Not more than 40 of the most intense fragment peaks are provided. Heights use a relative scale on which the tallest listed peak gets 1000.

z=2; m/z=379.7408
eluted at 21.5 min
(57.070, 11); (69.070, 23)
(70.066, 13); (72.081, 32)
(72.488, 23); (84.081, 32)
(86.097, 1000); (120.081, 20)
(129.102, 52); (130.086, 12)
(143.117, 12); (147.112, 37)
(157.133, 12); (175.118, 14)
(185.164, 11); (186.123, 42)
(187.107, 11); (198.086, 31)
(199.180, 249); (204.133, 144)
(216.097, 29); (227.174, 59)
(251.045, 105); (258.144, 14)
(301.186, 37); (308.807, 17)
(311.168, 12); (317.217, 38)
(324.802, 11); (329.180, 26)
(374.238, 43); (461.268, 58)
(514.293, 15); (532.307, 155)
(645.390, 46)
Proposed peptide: ILASGLGK
Certainty: confident, 99%
PTMs: none | Calculated monoisotopic mass: 757.4698 Da | Mass error: -3.6 ppm | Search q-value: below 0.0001 | Source protein: Chlorite dismutase (cld2, A0A0K2GDB5) | Location: 90-97 | Species: Nitrospira moscoviensis | Order taken from the database: none
Peak identities: immonium K-NH3 (84.081), immonium L/I (86.097), y1-H2O (129.102), y1-NH3 (130.086), y1 (147.112), y2-H2O (186.123), y2-NH3 (187.107), internal-ASG-H2O (198.086), a2 (199.180), y2 (204.133), internal-ASG (216.097), b2 (227.174), y6-NH3++ (258.144), y3 (317.217), internal-LASG (329.180), y4 (374.238), y5 (461.268), y6-H2O (514.293), y6 (532.307), y7 (645.390)

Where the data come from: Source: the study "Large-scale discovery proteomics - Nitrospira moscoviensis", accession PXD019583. The sample analysed here came from Nitrospira moscoviensis. Experimental condition: run type: fraction series; strain: M-1; genome: NZ_CP011801.1; material: cells; medium: NOB mineral salts medium with nitrite; setting: membrane bioreactor, steady state; extract: soluble protein fraction, high pH reversed-phase fractionated; fraction: high pH fraction 8. Digestion protease: trypsin. These spectra were measured on Q Exactive.